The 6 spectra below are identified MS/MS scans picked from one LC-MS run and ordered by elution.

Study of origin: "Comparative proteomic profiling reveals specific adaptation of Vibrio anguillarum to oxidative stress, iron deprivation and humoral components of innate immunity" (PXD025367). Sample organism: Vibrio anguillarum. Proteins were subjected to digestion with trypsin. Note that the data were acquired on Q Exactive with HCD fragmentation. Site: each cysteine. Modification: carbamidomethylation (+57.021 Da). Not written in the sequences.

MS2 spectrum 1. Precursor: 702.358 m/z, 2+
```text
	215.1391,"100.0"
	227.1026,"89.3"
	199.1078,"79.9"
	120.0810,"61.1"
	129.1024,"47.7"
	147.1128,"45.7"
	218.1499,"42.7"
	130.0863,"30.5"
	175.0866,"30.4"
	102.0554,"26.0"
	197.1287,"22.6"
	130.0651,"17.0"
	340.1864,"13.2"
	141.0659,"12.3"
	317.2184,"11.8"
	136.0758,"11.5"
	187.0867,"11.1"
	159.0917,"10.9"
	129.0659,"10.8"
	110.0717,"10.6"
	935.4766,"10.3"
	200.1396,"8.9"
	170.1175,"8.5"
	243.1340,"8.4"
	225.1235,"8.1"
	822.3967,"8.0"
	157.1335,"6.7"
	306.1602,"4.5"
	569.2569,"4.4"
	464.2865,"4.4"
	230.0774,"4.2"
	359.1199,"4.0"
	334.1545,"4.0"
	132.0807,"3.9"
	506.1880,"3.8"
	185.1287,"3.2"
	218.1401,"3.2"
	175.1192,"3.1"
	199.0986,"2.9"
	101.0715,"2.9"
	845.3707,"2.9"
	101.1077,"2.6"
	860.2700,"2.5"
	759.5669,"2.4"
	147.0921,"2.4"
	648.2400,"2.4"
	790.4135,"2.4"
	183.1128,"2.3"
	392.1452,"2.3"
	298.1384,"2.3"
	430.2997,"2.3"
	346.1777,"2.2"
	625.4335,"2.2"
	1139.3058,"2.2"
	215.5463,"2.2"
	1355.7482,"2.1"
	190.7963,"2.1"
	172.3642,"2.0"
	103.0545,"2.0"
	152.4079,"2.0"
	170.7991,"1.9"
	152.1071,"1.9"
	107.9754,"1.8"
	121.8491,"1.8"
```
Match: ELPELNDEFVAK, probability 99%
Mods: none; Bonds covered: 8 of 11; Organism: Vibrio anguillarum
Assignments:
```text
	215.1391,"100.0" a2
	227.1026,"89.3" PE internal
	199.1078,"79.9" PE-CO internal
	120.0810,"61.1" F immonium
	129.1024,"47.7" y1-H2O
	147.1128,"45.7" y1
	218.1499,"42.7" y2
	130.0863,"30.5" y1-NH3
	175.0866,"30.4" ?
	102.0554,"26.0" a1
	197.1287,"22.6" ?
	130.0651,"17.0" ?
	340.1864,"13.2" b3
	141.0659,"12.3" ?
	317.2184,"11.8" y3
	136.0758,"11.5" ?
	187.0867,"11.1" ?
	159.0917,"10.9" ?
	129.0659,"10.8" ?
	110.0717,"10.6" ?
	935.4766,"10.3" y8
	200.1396,"8.9" y2-H2O
	170.1175,"8.5" ?
	243.1340,"8.4" b2
	225.1235,"8.1" b2-H2O
	822.3967,"8.0" y7
	157.1335,"6.7" ?
	306.1602,"4.5" ?
	569.2569,"4.4" PELND internal
	464.2865,"4.4" y4
	230.0774,"4.2" ND internal
	359.1199,"4.0" NDE internal
	334.1545,"4.0" ?
	132.0807,"3.9" ?
	506.1880,"3.8" NDEF internal
	185.1287,"3.2" ?
	218.1401,"3.2" ?
	175.1192,"3.1" ?
	199.0986,"2.9" ?
	101.0715,"2.9" ?
	845.3707,"2.9" ?
	101.1077,"2.6" K immonium
	860.2700,"2.5" ?
	759.5669,"2.4" ?
	147.0921,"2.4" ?
	648.2400,"2.4" ?
	790.4135,"2.4" ?
	183.1128,"2.3" ?
	392.1452,"2.3" DEF internal
	298.1384,"2.3" ?
	430.2997,"2.3" ?
	346.1777,"2.2" ?
	625.4335,"2.2" ?
	1139.3058,"2.2" ?
	215.5463,"2.2" ?
	1355.7482,"2.1" ?
	190.7963,"2.1" ?
	172.3642,"2.0" ?
	103.0545,"2.0" ?
	152.4079,"2.0" ?
	170.7991,"1.9" ?
	152.1071,"1.9" ?
	107.9754,"1.8" ?
	121.8491,"1.8" ?
```

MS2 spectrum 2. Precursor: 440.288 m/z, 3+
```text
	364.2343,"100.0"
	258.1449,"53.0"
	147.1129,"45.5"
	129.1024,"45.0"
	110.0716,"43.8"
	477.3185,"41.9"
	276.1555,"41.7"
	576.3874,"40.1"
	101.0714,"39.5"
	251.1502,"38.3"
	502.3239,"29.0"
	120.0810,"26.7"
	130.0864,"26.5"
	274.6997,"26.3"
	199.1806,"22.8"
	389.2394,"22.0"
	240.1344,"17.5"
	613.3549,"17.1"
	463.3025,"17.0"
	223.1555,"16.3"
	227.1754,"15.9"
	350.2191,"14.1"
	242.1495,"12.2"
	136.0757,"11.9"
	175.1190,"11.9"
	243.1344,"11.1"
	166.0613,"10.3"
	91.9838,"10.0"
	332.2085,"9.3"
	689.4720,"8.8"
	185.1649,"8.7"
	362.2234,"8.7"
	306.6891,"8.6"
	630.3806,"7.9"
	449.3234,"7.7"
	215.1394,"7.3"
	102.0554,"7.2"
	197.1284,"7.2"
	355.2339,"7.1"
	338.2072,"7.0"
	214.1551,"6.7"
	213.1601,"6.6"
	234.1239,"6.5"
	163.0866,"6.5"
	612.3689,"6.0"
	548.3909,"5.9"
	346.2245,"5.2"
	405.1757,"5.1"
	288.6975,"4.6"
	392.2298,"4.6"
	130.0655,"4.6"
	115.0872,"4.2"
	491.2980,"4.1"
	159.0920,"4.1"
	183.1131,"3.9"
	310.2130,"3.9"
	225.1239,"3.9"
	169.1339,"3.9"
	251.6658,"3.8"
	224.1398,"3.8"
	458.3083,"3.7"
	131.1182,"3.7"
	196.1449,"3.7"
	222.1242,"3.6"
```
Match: IIHIVIQLIEK, probability 99%
Mods: none; Bonds covered: 9 of 10; Organism: Vibrio anguillarum
Assignments:
```text
	364.2343,"100.0" b3
	258.1449,"53.0" y2-H2O
	147.1129,"45.5" y1
	129.1024,"45.0" y1-H2O
	110.0716,"43.8" H immonium
	477.3185,"41.9" b4
	276.1555,"41.7" y2
	576.3874,"40.1" b5
	101.0714,"39.5" Q immonium
	251.1502,"38.3" IH internal
	502.3239,"29.0" y4
	120.0810,"26.7" ?
	130.0864,"26.5" y1-NH3
	274.6997,"26.3" ?
	199.1806,"22.8" a2
	389.2394,"22.0" y3
	240.1344,"17.5" ?
	613.3549,"17.1" y5-NH3
	463.3025,"17.0" IHIV internal
	223.1555,"16.3" IH-CO internal
	227.1754,"15.9" b2
	350.2191,"14.1" HIV internal
	242.1495,"12.2" IQ internal
	136.0757,"11.9" ?
	175.1190,"11.9" ?
	243.1344,"11.1" IE internal
	166.0613,"10.3" ?
	91.9838,"10.0" ?
	332.2085,"9.3" ?
	689.4720,"8.8" b6
	185.1649,"8.7" IV-CO internal
	362.2234,"8.7" ?
	306.6891,"8.6" y5-H2O++
	630.3806,"7.9" y5
	449.3234,"7.7" a4
	215.1394,"7.3" IE-CO internal
	102.0554,"7.2" E immonium
	197.1284,"7.2" ?
	355.2339,"7.1" IQL internal
	338.2072,"7.0" ?
	214.1551,"6.7" IQ-CO internal
	213.1601,"6.6" IV internal
	234.1239,"6.5" ?
	163.0866,"6.5" ?
	612.3689,"6.0" y5-H2O
	548.3909,"5.9" a5
	346.2245,"5.2" b3-H2O
	405.1757,"5.1" ?
	288.6975,"4.6" b5++
	392.2298,"4.6" ?
	130.0655,"4.6" ?
	115.0872,"4.2" ?
	491.2980,"4.1" ?
	159.0920,"4.1" ?
	183.1131,"3.9" ?
	310.2130,"3.9" ?
	225.1239,"3.9" IE-H2O internal
	169.1339,"3.9" ?
	251.6658,"3.8" y4++
	224.1398,"3.8" ?
	458.3083,"3.7" ?
	131.1182,"3.7" ?
	196.1449,"3.7" ?
	222.1242,"3.6" ?
```

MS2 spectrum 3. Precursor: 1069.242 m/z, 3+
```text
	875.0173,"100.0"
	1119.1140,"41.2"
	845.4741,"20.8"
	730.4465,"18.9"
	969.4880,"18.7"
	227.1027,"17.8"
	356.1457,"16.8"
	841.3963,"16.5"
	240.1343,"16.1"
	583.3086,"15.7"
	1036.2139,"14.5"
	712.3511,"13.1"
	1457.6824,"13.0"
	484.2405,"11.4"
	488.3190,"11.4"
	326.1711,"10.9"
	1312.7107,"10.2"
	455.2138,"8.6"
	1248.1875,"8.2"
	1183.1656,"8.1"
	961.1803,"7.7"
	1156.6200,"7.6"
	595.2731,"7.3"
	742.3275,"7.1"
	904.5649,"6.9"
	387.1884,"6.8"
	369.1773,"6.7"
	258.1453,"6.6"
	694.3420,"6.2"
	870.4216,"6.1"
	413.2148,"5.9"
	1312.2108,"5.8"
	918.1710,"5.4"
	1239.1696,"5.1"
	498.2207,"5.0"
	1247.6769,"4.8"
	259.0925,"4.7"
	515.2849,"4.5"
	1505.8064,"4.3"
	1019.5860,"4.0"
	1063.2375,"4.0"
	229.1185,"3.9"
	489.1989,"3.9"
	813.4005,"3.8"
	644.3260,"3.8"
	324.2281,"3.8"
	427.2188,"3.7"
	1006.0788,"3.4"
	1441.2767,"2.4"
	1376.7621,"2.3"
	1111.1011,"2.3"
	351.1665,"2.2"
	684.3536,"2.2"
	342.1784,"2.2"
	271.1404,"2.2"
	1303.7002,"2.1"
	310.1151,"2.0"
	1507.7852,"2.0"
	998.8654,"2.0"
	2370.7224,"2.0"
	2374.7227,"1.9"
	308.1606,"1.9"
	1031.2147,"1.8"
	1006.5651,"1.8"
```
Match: VPEEKEEKPEFDPILLRPVDDLELTVR, probability 99%
Mods: none; Bonds covered: 13 of 26; Organism: Vibrio anguillarum
Assignments:
```text
	875.0173,"100.0" y15++
	1119.1140,"41.2" y19++
	845.4741,"20.8" y7
	730.4465,"18.9" y6
	969.4880,"18.7" b8
	227.1027,"17.8" PE internal
	356.1457,"16.8" PEE internal
	841.3963,"16.5" b7
	240.1343,"16.1" EK-H2O internal
	583.3086,"15.7" b5
	1036.2139,"14.5" y26+++
	712.3511,"13.1" b6
	1457.6824,"13.0" b12
	484.2405,"11.4" PEEK internal
	488.3190,"11.4" y4
	326.1711,"10.9" b3
	1312.7107,"10.2" y11
	455.2138,"8.6" b4
	1248.1875,"8.2" y21++ iso1
	1183.1656,"8.1" y20++
	961.1803,"7.7" ?
	1156.6200,"7.6" y10
	595.2731,"7.3" ?
	742.3275,"7.1" PEEKEE internal
	904.5649,"6.9" ?
	387.1884,"6.8" EEK internal
	369.1773,"6.7" EEK-H2O internal
	258.1453,"6.6" EK internal
	694.3420,"6.2" b6-H2O
	870.4216,"6.1" ?
	413.2148,"5.9" ?
	1312.2108,"5.8" y22++
	918.1710,"5.4" ?
	1239.1696,"5.1" y21-NH3++
	498.2207,"5.0" ?
	1247.6769,"4.8" y21++
	259.0925,"4.7" EE internal
	515.2849,"4.5" KEEK internal
	1505.8064,"4.3" ?
	1019.5860,"4.0" ?
	1063.2375,"4.0" parent-H2O+++
	229.1185,"3.9" DL internal
	489.1989,"3.9" PEFD internal
	813.4005,"3.8" a7
	644.3260,"3.8" ?
	324.2281,"3.8" PIL internal
	427.2188,"3.7" a4
	1006.0788,"3.4" ?
	1441.2767,"2.4" ?
	1376.7621,"2.3" ?
	1111.1011,"2.3" ?
	351.1665,"2.2" ?
	684.3536,"2.2" a6
	342.1784,"2.2" ?
	271.1404,"2.2" ?
	1303.7002,"2.1" y22-NH3++
	310.1151,"2.0" ?
	1507.7852,"2.0" b26-NH3++
	998.8654,"2.0" ?
	2370.7224,"2.0" ?
	2374.7227,"1.9" ?
	308.1606,"1.9" b3-H2O
	1031.2147,"1.8" ?
	1006.5651,"1.8" ?
```

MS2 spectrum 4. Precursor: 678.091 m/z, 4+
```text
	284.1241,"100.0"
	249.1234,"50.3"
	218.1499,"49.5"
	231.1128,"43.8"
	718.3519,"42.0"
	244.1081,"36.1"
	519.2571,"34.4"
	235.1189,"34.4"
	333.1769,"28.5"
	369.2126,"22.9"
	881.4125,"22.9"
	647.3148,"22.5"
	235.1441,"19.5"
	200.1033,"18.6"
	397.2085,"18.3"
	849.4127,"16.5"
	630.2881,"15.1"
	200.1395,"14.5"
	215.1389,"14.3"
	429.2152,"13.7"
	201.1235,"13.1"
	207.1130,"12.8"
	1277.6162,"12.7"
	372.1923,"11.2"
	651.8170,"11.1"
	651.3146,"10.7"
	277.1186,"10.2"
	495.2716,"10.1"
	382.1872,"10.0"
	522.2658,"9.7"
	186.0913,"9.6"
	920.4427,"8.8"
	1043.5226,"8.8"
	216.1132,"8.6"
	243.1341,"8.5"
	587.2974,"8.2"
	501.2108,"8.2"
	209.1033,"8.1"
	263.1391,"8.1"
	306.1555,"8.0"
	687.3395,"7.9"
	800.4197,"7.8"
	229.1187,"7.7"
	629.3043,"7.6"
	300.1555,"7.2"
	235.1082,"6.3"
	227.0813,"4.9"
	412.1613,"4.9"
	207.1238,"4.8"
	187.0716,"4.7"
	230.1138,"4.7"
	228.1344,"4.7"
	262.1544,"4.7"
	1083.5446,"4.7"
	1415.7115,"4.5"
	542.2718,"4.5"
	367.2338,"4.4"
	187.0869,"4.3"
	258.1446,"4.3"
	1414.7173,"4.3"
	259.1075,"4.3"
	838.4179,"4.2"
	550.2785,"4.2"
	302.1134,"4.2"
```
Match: EFLGWPHAPFHIPADIYAQWDAK, probability 90%
Mods: none; Bonds covered: 8 of 22
Assignments:
```text
	284.1241,"100.0" PAD internal
	249.1234,"50.3" a2
	218.1499,"49.5" y2
	231.1128,"43.8" ?
	718.3519,"42.0" y6
	244.1081,"36.1" GW internal
	519.2571,"34.4" y4
	235.1189,"34.4" PH internal
	333.1769,"28.5" y3
	369.2126,"22.9" ?
	881.4125,"22.9" y7
	647.3148,"22.5" y5
	235.1441,"19.5" ?
	200.1033,"18.6" AQ internal
	397.2085,"18.3" IPAD internal
	849.4127,"16.5" ?
	630.2881,"15.1" y5-NH3
	200.1395,"14.5" y2-H2O
	215.1389,"14.3" ?
	429.2152,"13.7" b4-H2O
	201.1235,"13.1" y2-NH3
	207.1130,"12.8" YA-CO internal
	1277.6162,"12.7" y11
	372.1923,"11.2" b3-H2O
	651.8170,"11.1" b11-H2O++ iso1
	651.3146,"10.7" b11-H2O++
	277.1186,"10.2" b2
	495.2716,"10.1" PFHI internal
	382.1872,"10.0" PFH internal
	522.2658,"9.7" ?
	186.0913,"9.6" ?
	920.4427,"8.8" b8-H2O
	1043.5226,"8.8" ?
	216.1132,"8.6" GW-CO internal
	243.1341,"8.5" ?
	587.2974,"8.2" ?
	501.2108,"8.2" AQWD internal
	209.1033,"8.1" HA internal
	263.1391,"8.1" ?
	306.1555,"8.0" PHA internal
	687.3395,"7.9" y12-NH3++
	800.4197,"7.8" ?
	229.1187,"7.7" DI internal
	629.3043,"7.6" y5-H2O
	300.1555,"7.2" ADI internal
	235.1082,"6.3" YA internal
	227.0813,"4.9" ?
	412.1613,"4.9" ?
	207.1238,"4.8" PH-CO internal
	187.0716,"4.7" AD internal
	230.1138,"4.7" ?
	228.1344,"4.7" ?
	262.1544,"4.7" ?
	1083.5446,"4.7" ?
	1415.7115,"4.5" b12-H2O iso1
	542.2718,"4.5" ?
	367.2338,"4.4" ?
	187.0869,"4.3" ?
	258.1446,"4.3" ?
	1414.7173,"4.3" b12-H2O
	259.1075,"4.3" b2-H2O
	838.4179,"4.2" ?
	550.2785,"4.2" PHAPF internal
	302.1134,"4.2" WD internal
```

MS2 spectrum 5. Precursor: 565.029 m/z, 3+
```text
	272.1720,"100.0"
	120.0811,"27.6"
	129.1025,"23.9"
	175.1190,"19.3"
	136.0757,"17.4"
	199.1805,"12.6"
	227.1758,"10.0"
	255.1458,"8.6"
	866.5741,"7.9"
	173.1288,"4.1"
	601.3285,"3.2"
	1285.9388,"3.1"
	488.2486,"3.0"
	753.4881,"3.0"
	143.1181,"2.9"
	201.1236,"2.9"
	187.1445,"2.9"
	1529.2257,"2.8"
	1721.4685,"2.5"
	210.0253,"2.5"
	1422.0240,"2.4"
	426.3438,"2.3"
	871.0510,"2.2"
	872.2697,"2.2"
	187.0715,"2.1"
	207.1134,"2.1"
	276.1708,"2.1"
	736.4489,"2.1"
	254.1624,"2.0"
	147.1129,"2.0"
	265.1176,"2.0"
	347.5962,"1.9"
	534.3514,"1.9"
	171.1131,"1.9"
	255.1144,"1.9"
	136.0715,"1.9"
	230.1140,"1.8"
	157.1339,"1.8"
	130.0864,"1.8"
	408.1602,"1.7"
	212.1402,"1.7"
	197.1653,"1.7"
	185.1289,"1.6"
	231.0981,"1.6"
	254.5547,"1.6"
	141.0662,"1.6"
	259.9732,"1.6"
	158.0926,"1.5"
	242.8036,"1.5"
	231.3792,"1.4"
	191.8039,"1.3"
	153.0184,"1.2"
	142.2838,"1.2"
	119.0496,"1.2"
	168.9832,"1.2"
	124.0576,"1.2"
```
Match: KVIILEGILLLTDPR, probability 90%
Mods: none; Bonds covered: 6 of 14; Organism: Vibrio anguillarum
Assignments:
```text
	272.1720,"100.0" y2
	120.0811,"27.6" ?
	129.1025,"23.9" ?
	175.1190,"19.3" y1
	136.0757,"17.4" ?
	199.1805,"12.6" II-CO internal
	227.1758,"10.0" II internal
	255.1458,"8.6" y2-NH3
	866.5741,"7.9" b8
	173.1288,"4.1" ?
	601.3285,"3.2" y5
	1285.9388,"3.1" ?
	488.2486,"3.0" y4
	753.4881,"3.0" b7
	143.1181,"2.9" GI-CO internal
	201.1236,"2.9" ?
	187.1445,"2.9" ?
	1529.2257,"2.8" ?
	1721.4685,"2.5" ?
	210.0253,"2.5" ?
	1422.0240,"2.4" ?
	426.3438,"2.3" ?
	871.0510,"2.2" ?
	872.2697,"2.2" ?
	187.0715,"2.1" EG internal
	207.1134,"2.1" ?
	276.1708,"2.1" ?
	736.4489,"2.1" ?
	254.1624,"2.0" y2-H2O
	147.1129,"2.0" ?
	265.1176,"2.0" ?
	347.5962,"1.9" ?
	534.3514,"1.9" ?
	171.1131,"1.9" GI internal
	255.1144,"1.9" ?
	136.0715,"1.9" ?
	230.1140,"1.8" ?
	157.1339,"1.8" ?
	130.0864,"1.8" ?
	408.1602,"1.7" ?
	212.1402,"1.7" ?
	197.1653,"1.7" ?
	185.1289,"1.6" ?
	231.0981,"1.6" ?
	254.5547,"1.6" ?
	141.0662,"1.6" ?
	259.9732,"1.6" ?
	158.0926,"1.5" y1-NH3
	242.8036,"1.5" ?
	231.3792,"1.4" ?
	191.8039,"1.3" ?
	153.0184,"1.2" ?
	142.2838,"1.2" ?
	119.0496,"1.2" ?
	168.9832,"1.2" ?
	124.0576,"1.2" ?
```

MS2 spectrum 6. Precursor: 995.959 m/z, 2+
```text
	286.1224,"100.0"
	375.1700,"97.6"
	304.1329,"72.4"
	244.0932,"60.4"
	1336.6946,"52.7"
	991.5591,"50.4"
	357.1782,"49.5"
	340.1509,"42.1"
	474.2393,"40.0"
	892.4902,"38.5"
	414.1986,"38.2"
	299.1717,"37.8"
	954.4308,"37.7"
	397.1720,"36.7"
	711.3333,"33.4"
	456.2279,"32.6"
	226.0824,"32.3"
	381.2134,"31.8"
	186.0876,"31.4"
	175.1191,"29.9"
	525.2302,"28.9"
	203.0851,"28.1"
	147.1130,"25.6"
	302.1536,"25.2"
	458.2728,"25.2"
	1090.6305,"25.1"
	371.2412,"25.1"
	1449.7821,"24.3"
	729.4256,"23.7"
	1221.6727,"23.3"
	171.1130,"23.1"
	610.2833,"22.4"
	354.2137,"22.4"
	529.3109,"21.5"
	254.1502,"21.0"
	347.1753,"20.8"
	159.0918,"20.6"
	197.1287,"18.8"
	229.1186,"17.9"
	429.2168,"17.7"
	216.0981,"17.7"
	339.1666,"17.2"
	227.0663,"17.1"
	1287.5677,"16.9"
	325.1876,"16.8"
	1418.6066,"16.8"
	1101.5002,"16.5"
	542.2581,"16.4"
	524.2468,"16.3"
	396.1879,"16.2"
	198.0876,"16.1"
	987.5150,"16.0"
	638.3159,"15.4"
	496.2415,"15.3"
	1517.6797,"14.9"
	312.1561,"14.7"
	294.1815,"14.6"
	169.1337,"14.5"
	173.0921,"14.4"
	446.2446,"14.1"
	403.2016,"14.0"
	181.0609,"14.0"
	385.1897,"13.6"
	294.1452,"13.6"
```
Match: ATMAVVMDAFGWTNDSFK, probability 99%
Mods: none; Bonds covered: 14 of 17
Assignments:
```text
	286.1224,"100.0" b3-H2O
	375.1700,"97.6" b4
	304.1329,"72.4" b3
	244.0932,"60.4" ?
	1336.6946,"52.7" ?
	991.5591,"50.4" ?
	357.1782,"49.5" ?
	340.1509,"42.1" ?
	474.2393,"40.0" b5
	892.4902,"38.5" ?
	414.1986,"38.2" ?
	299.1717,"37.8" ?
	954.4308,"37.7" y8
	397.1720,"36.7" ?
	711.3333,"33.4" y6
	456.2279,"32.6" b5-H2O
	226.0824,"32.3" ?
	381.2134,"31.8" y3
	186.0876,"31.4" ?
	175.1191,"29.9" ?
	525.2302,"28.9" ?
	203.0851,"28.1" ?
	147.1130,"25.6" y1
	302.1536,"25.2" MAV internal
	458.2728,"25.2" ?
	1090.6305,"25.1" ?
	371.2412,"25.1" ?
	1449.7821,"24.3" ?
	729.4256,"23.7" ?
	1221.6727,"23.3" ?
	171.1130,"23.1" ?
	610.2833,"22.4" y5
	354.2137,"22.4" ?
	529.3109,"21.5" ?
	254.1502,"21.0" ?
	347.1753,"20.8" a4
	159.0918,"20.6" W immonium
	197.1287,"18.8" ?
	229.1186,"17.9" ?
	429.2168,"17.7" ?
	216.0981,"17.7" ?
	339.1666,"17.2" ?
	227.0663,"17.1" ?
	1287.5677,"16.9" y11
	325.1876,"16.8" ?
	1418.6066,"16.8" y12
	1101.5002,"16.5" y9
	542.2581,"16.4" ?
	524.2468,"16.3" ?
	396.1879,"16.2" ?
	198.0876,"16.1" ?
	987.5150,"16.0" ?
	638.3159,"15.4" ?
	496.2415,"15.3" y4
	1517.6797,"14.9" y13
	312.1561,"14.7" ?
	294.1815,"14.6" y2
	169.1337,"14.5" ?
	173.0921,"14.4" b2
	446.2446,"14.1" a5
	403.2016,"14.0" TMAV internal
	181.0609,"14.0" ?
	385.1897,"13.6" ?
	294.1452,"13.6" ?
```
Probably mixed in: QDLGQIDMVVYSLASPVR (2+), giving 175.1191 -> y1, 244.0932 -> b2, 357.1782 -> b3, 371.2412 -> y3, 414.1986 -> b4, 458.2728 -> y4, 529.3109 -> y5, 542.2581 -> b5, 729.4256 -> y7, 892.4902 -> y8, 991.5591 -> y9, 1090.6305 -> y10, 1221.6727 -> y11, 1336.6946 -> y12, 1449.7821 -> y13